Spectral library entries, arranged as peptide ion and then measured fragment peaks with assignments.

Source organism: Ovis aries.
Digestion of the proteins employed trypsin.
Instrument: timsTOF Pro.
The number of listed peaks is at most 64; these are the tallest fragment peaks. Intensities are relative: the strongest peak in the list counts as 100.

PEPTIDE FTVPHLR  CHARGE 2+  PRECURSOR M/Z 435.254
[221.130,3] a2
[233.140,2]
[235.120,3] internal PH
[236.124,4]
[249.121,3] b2
[250.132,3]
[261.660,2] y4^2
[288.204,5] y2
[302.187,2]
[348.217,5]
[367.810,3]
[390.227,5]
[407.911,1]
[408.229,6] y3-NH3
[419.204,3]
[423.221,3]
[425.264,3] y3
[426.263,3]
[462.285,3]
[504.303,4] y4-H2O
[505.286,7] y4-NH3
[505.322,2]
[522.315,100] y4
[530.316,2]
[604.360,2] y5-NH3
[621.381,10] y5
[625.127,1]
[722.429,10] y6
[724.442,2]
[732.424,1]
Match probability: 0.99

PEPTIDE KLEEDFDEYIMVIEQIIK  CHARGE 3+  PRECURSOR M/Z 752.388
[203.139,5]
[260.199,16] y2
[261.190,5]
[326.244,5]
[327.192,7]
[362.136,6]
[371.197,17] internal IEQ
[372.126,5]
[372.238,5] y6^2
[373.285,6] y3
[421.780,9]
[466.235,6]
[470.255,7]
[483.240,5] b4-NH3
[484.275,12] internal IEQI
[484.314,7] y4-NH3
[501.341,8] y4
[502.249,5]
[503.309,8]
[503.726,7] b8^2
[515.777,5]
[522.204,5]
[542.224,4]
[549.785,6]
[555.223,5]
[555.350,5]
[560.743,5]
[571.760,12]
[583.343,12]
[590.329,6]
[604.672,5]
[612.370,6] y5-H2O
[617.024,6]
[630.384,40] y5
[642.290,7]
[670.361,5]
[678.419,5]
[696.414,8]
[705.315,5]
[707.312,11] b11^2
[713.349,5]
[714.384,13]
[726.434,8] y6-NH3
[736.419,6]
[743.467,100] y6
[762.369,19] b6
[765.253,6]
[823.951,5]
[835.725,6]
[842.541,53] y7
[844.554,6]
[877.400,10] b7
[973.575,56] y8
[1006.437,39] b8
[1007.440,43] b8 M+1
[1086.664,17] y9
[1091.862,7]
[1116.137,5]
[1155.467,5]
[1169.498,73] b9
[1172.490,6]
[1282.589,17] b10
[1283.599,22] b10 M+1
[1413.623,8] b11
Match probability: 0.99

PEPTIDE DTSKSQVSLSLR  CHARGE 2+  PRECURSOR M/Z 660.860
[240.098,8]
[288.205,10] y2
[315.165,12] internal SQV
[342.090,8]
[352.165,9]
[359.206,8]
[387.206,7]
[432.208,12] b4
[441.239,11]
[446.230,9]
[483.213,7]
[488.326,16] y4
[492.291,8]
[500.793,14] y9-NH3^2
[501.238,17] b5-H2O
[509.309,75] y9^2
[515.262,14]
[516.182,8]
[519.250,18] b5
[526.798,10]
[536.272,8]
[539.262,14]
[543.816,18] y10-H2O^2
[552.824,99] y10^2
[553.834,12]
[557.347,13] y5-H2O
[565.738,8]
[572.303,11]
[575.347,88] y5
[576.981,14]
[594.353,16]
[595.236,12]
[595.343,10]
[595.831,7]
[599.052,12]
[603.345,59] y11^2
[605.811,7]
[609.572,8]
[611.474,9]
[616.212,8]
[634.832,7]
[639.849,10]
[642.849,20]
[644.341,8]
[647.312,10] b6
[648.307,12]
[651.854,67] precursor-H2O^2
[652.174,9]
[653.363,36]
[666.332,8]
[674.419,79] y6
[683.302,8]
[712.343,8]
[728.356,10] b7-H2O
[746.359,9] b7
[762.342,9]
[785.468,17]
[802.478,42] y7
[803.493,12]
[872.490,12] y8-NH3
[889.269,9]
[889.510,100] y8
[1104.620,24] y10
[1105.638,21]
Match probability: 0.99